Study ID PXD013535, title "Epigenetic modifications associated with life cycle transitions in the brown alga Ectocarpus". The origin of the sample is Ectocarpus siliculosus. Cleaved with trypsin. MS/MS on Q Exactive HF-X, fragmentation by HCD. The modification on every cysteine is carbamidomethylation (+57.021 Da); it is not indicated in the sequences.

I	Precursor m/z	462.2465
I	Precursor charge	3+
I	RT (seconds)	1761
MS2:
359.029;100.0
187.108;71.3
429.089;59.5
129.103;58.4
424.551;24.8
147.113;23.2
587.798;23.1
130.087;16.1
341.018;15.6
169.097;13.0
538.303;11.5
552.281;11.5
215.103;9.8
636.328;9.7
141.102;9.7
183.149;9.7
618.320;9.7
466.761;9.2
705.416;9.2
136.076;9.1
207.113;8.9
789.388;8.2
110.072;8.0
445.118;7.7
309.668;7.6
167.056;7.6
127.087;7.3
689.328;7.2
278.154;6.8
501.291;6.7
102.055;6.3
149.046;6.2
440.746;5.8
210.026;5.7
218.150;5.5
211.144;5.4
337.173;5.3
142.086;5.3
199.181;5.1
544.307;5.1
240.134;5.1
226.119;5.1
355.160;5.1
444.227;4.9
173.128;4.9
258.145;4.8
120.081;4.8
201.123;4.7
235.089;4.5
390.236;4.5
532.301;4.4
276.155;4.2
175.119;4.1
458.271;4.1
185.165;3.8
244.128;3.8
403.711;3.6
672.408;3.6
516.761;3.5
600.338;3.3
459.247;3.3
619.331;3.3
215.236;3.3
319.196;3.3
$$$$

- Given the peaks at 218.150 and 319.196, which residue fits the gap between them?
  The observed gap, 101.046, agrees with the residue mass of threonine (T), 101.048.

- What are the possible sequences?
  LPAADKGNPMATAK - 99%

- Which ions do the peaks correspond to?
  129.103,y1-H2O
130.087,y1-NH3
147.113,y1
183.149,a2
187.108,y4-NH3 2+
201.123,y2-NH3
211.144,b2
218.150,y2
226.119,int ATA-H2O
240.134,int PAA
244.128,int ATA
309.668,y6 2+
319.196,y3
355.160,int PAAD
390.236,y4
424.551,y13 3+
459.247,y9 2+
516.761,y10 2+
552.281,y11 2+
587.798,y12 2+
636.328,y13 2+
789.388,y8